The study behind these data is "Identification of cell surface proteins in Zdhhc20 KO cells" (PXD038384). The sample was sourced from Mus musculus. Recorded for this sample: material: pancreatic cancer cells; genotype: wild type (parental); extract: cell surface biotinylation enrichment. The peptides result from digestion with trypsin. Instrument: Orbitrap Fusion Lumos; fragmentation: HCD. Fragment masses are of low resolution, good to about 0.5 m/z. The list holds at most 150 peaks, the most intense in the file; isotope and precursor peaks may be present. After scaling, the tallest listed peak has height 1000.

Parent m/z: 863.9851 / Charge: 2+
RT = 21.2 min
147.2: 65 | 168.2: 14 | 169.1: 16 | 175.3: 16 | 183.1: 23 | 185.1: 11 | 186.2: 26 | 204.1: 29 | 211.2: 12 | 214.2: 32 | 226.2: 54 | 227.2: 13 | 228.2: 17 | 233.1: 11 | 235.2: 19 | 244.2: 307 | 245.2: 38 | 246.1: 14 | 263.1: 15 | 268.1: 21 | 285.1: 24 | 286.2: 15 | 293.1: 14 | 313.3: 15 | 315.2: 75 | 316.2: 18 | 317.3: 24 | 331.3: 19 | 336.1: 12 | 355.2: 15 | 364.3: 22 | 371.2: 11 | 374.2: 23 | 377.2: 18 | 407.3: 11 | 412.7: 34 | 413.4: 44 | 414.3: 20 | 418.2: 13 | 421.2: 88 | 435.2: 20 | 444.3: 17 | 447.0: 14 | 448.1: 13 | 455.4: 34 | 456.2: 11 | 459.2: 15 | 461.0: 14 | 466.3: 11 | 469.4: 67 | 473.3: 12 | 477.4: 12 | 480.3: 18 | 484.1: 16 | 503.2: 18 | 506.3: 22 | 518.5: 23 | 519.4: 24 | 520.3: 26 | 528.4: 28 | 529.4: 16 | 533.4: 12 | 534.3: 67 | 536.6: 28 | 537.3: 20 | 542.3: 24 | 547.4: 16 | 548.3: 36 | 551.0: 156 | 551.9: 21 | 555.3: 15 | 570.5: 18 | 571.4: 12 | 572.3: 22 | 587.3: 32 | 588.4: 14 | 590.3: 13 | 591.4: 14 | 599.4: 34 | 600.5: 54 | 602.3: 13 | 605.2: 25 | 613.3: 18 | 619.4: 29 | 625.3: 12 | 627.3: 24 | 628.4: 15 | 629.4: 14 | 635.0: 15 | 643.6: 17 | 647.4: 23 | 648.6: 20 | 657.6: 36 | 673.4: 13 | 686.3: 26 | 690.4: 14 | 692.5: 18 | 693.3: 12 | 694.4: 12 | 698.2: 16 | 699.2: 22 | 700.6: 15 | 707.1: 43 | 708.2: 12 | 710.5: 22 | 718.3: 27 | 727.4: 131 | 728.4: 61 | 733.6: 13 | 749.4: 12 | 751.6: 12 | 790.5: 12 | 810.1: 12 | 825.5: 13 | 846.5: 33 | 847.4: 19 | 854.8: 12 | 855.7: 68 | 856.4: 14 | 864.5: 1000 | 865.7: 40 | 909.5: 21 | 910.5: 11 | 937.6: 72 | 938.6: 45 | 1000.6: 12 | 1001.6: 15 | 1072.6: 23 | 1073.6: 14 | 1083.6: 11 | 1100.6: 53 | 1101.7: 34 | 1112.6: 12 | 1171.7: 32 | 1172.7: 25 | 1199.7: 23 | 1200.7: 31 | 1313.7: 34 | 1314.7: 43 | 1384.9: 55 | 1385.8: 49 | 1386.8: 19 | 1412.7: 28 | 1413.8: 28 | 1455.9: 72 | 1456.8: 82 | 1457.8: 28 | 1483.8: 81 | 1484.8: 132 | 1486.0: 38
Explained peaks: 147.2 (y1), 226.2 (y2-H2O), 244.2 (y2), 268.1 (b2-NH3), 285.1 (b2), 315.2 (y3), 412.7 (b7++), 413.4 (b3), 414.3 (y4), 469.4 (b8++), 528.4 (y5), 551.0 (b9++), 599.4 (b5), 600.5 (b10++), 707.1 (b12++), 727.4 (b6), 728.4 (b6 iso1), 790.5 (y7), 937.6 (b8), 938.6 (b8 iso1), 1000.6 (y9), 1072.6 (a9), 1083.6 (b9-NH3), 1100.6 (b9), 1101.7 (b9 iso1), 1171.7 (a10), 1199.7 (b10), 1313.7 (b11), 1314.7 (y12), 1412.7 (b12), 1413.8 (b12 iso1), 1483.8 (b13)
Peptide: QRQSVQPLYVNVAPK (95%)
Modifications: none
Theoretical neutral mass: 1725.9526 Da
Backbone bonds with an ion: 12 of 14
Measured neutral mass: 1725.956 Da
Stretches of unproven order: Q1-R2, S4-V5